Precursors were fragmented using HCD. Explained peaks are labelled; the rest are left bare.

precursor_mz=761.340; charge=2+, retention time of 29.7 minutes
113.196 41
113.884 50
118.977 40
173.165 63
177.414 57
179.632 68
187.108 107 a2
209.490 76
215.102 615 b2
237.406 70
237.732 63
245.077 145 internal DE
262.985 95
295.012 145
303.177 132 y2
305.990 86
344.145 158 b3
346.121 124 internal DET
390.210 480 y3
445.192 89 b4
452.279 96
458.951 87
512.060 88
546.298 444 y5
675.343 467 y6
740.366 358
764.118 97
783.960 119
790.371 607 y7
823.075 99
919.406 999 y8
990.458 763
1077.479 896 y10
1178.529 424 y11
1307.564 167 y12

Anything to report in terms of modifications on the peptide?
No modifications to list.

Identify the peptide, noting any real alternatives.
VDETSAEDEGVSQR - 99%

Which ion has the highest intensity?
m/z 919.406 corresponds to y8, i.e. the last 8 residues (EDEGVSQR), charge 1+.

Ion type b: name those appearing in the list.
b2, b3 and b4.